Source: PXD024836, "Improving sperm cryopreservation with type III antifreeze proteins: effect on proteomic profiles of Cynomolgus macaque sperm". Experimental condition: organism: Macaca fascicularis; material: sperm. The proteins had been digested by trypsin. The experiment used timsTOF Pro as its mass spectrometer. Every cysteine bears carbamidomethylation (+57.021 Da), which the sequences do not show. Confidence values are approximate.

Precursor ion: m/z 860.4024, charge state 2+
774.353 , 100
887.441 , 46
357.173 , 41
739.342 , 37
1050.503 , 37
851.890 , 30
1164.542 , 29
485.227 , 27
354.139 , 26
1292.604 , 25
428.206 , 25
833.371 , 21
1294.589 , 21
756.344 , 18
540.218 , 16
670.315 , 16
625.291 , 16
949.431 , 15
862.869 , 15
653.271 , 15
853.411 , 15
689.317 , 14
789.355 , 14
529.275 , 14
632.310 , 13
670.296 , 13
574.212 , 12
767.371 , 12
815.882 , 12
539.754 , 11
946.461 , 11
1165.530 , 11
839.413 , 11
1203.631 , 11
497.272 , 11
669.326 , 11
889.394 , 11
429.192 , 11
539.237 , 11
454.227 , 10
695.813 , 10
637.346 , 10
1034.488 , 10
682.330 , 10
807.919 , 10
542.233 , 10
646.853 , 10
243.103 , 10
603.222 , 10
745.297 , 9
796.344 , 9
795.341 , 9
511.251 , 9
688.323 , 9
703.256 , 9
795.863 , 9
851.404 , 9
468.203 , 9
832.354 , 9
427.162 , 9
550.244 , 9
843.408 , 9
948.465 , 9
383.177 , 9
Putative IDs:
  IENAGANYLSETLTSH (99%)
Molecular formula: C73H114N20O28
Mass error: -12.1 ppm
Intensity explained: 53%
Bond coverage: 9 of 15
Measured neutral mass: 1718.790 Da
Termini: one end was not made by the enzyme
Residues the ladder does not order: I1-E2, S10-T14, S15-H16
Marked peaks:
ion	m/z
y2	243.103
b3	357.173
b4	428.206
b5-NH3	468.203
b5	485.227
b6-NH3	539.237
b7-NH3	653.271
y6-H2O	669.326
b7	670.315
y13++	682.330
y14++	739.342
y7-H2O	756.344
y7	774.353
y15-NH3++	795.341
b8	833.371
parent-H2O++	851.404
parent-NH3++	851.890
y8	887.441
b9	946.461
y9	1050.503
y10	1164.542
y12	1292.604